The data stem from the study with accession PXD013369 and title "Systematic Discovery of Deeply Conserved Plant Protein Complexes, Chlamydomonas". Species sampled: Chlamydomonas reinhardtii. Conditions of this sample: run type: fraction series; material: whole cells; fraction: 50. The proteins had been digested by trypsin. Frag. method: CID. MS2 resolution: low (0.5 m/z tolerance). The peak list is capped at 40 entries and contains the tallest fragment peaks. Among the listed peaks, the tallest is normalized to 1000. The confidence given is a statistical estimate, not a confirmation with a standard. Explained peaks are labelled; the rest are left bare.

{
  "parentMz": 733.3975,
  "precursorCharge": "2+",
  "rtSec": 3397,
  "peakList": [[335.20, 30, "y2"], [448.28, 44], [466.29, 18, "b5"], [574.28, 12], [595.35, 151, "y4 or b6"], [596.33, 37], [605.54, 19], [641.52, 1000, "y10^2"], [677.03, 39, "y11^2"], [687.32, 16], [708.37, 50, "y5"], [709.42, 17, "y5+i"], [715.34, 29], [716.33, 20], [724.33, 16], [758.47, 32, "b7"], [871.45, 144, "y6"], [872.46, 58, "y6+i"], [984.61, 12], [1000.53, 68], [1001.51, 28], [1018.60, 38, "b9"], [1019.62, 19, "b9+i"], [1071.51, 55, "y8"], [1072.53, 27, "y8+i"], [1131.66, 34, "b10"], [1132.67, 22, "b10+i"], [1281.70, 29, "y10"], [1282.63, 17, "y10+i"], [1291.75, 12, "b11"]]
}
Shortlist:
1. IAPLAEYIFLC[Carbamidomethyl]R, probability 0.99
Mods: carbamidomethylation on C11 | Calculated mass: 1464.7799 Da | Precursor mass error: +0.4 ppm | Bond coverage: 9 of 11